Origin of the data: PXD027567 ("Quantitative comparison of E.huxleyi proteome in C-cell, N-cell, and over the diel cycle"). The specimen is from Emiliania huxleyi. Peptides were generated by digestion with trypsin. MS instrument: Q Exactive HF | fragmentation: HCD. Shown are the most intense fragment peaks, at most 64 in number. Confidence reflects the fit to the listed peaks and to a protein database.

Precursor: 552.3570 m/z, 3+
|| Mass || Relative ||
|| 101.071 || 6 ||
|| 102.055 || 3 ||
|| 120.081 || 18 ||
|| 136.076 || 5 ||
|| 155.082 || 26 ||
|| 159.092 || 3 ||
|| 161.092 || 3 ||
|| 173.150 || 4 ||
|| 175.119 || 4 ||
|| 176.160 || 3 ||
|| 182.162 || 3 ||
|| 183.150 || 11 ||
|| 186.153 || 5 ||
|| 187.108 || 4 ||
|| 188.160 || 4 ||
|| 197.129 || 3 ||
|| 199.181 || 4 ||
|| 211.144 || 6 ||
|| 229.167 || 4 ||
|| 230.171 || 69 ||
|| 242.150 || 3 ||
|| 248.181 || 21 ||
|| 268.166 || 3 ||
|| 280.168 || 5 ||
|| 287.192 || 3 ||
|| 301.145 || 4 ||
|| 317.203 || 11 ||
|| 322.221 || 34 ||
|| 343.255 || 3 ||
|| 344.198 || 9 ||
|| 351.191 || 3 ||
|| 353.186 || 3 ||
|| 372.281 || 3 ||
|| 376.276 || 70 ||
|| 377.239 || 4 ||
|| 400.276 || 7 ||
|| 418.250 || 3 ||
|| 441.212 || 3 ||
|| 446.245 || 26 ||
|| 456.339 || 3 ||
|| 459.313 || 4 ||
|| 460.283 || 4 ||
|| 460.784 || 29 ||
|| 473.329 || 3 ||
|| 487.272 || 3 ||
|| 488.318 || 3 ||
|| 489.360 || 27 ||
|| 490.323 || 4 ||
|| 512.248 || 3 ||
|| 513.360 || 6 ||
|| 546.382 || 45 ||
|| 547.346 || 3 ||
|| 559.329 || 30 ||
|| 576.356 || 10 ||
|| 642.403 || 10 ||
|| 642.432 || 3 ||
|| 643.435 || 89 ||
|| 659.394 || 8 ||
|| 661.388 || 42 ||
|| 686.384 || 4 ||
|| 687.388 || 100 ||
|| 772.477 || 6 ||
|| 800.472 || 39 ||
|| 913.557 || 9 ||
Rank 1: [TMT6plex]-SELQLLVPGLK[TMT6plex] (confidence 99%)
Formula: C71[13C]8H137N15[15N]2O20; Theoretical neutral mass: 1654.0435 Da; Error: +3.4 ppm; Matched intensity: 69%; Bond coverage: 10 of 10; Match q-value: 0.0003; Observed mass: 1654.049 Da; Order not shown by the fragments: none
Ions assigned: 101.071 [Imm-Q], 102.055 [Imm-E], 155.082 [int PG], 197.129 [int VP], 230.171 [whole tag], 242.150 [int LQ], 268.166 [int PGL], 317.203 [b1], 322.221 [y4^2+], 376.276 [y1], 418.250 [a2], 446.245 [b2], 489.360 [y2], 546.382 [y3], 559.329 [b3], 643.435 [y4], 659.394 [a4], 687.388 [b4], 772.477 [a5], 800.472 [b5], 913.557 [b6]